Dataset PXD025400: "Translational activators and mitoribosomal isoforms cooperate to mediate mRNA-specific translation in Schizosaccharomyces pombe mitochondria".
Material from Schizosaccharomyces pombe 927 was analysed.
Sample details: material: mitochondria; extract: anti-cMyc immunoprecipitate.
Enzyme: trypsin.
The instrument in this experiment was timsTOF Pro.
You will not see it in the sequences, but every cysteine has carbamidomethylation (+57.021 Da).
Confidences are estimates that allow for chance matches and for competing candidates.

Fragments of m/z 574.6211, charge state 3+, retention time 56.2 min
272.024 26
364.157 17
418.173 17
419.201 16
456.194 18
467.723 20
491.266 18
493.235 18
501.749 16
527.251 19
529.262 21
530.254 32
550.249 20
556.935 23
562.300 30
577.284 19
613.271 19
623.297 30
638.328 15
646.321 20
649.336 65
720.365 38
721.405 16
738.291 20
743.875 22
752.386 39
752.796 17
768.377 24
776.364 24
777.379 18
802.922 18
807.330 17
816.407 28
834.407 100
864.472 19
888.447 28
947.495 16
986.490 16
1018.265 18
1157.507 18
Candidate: AFSKDPELNASATWGK (prob. 0.99)
Molecular formula: C77H116N20O25
Monoisotopic mass: 1720.8420 Da
Precursor error: -0.3 ppm
Explained intensity: 48%
Backbone bonds with an ion: 8 of 15
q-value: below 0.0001
From protein: Eukaryotic translation initiation factor 3 subunit E (int6, O94513)
Residues: 169-184
Precursor neutral mass: 1720.841 Da
Assignments:
272.024 26 ?
364.157 17 ?
418.173 17 ?
419.201 16 ?
456.194 18 ?
467.723 20 ?
491.266 18 y4
493.235 18 b9-NH3²⁺
501.749 16 b9²⁺
527.251 19 ?
529.262 21 ?
530.254 32 y10-NH3²⁺
550.249 20 ?
556.935 23 ?
562.300 30 y5
577.284 19 ?
613.271 19 ?
623.297 30 ?
638.328 15 ?
646.321 20 b6
649.336 65 y6
720.365 38 y7
721.405 16 ?
738.291 20 ?
743.875 22 y14-NH3²⁺
752.386 39 y14²⁺
752.796 17 ?
768.377 24 ?
776.364 24 ?
777.379 18 ?
802.922 18 ?
807.330 17 ?
816.407 28 y8-H2O
834.407 100 y8
864.472 19 ?
888.447 28 b8
947.495 16 y9
986.490 16 ?
1018.265 18 ?
1157.507 18 ?